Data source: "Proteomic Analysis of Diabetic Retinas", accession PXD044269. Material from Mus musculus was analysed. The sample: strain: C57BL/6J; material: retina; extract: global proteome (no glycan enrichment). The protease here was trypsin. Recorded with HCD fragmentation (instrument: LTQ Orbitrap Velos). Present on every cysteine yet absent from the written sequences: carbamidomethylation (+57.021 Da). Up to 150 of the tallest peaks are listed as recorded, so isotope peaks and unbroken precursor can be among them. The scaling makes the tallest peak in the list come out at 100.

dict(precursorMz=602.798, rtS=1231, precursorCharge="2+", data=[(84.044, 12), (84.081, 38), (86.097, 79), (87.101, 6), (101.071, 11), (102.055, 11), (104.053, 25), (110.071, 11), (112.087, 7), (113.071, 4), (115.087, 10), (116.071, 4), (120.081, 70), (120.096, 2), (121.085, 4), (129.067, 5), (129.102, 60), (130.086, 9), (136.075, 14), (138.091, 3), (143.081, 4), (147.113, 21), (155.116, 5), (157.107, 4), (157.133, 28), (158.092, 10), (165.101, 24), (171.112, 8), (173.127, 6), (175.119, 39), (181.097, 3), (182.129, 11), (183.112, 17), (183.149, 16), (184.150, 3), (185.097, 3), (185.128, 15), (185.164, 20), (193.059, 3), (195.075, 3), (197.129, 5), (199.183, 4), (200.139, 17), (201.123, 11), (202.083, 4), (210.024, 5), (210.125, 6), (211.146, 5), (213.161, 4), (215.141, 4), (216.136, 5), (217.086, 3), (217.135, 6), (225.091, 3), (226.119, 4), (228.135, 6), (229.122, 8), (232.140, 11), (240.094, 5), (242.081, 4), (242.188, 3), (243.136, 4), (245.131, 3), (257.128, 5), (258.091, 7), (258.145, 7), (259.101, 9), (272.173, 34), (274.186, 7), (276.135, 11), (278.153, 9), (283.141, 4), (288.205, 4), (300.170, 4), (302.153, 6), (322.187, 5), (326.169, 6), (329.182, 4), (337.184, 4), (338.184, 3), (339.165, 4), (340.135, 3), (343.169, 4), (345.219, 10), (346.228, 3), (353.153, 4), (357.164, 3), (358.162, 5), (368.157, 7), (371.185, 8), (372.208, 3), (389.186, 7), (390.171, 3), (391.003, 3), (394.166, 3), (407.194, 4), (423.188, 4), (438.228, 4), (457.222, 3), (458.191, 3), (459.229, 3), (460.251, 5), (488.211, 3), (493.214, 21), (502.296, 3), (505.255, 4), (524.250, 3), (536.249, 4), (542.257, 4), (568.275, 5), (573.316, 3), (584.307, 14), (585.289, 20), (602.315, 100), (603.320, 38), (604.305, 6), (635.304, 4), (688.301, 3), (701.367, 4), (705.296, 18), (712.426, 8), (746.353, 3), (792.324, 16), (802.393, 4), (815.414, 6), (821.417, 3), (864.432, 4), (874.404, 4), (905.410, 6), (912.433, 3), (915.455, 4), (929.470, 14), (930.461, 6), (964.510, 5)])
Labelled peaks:
175.119,y1 +R
232.140,y2 +G
345.219,y3 +L
505.255,y4 +C
701.367,y6 +VP
815.414,y7 +N
929.470,y8 +N
276.135,b2 +FQ
390.171,b3 +N
157.107,y1-18
158.092,y1-17
912.433,y8-17
585.289,b5-18
84.044,immonium Q-17
86.097,immonium L/I
101.071,immonium Q
112.087,immonium R-17
120.081,immonium F
87.101,immonium L/I isotope
121.085,immonium F isotope
Proposed sequence: FQNNVPCLGR
Estimated confidence: very strong, 99%
Modified residues: only the fixed ones | Elemental formula: C51H81N17O15S | Matched intensity: 25% | Observed mass: 1203.581 Da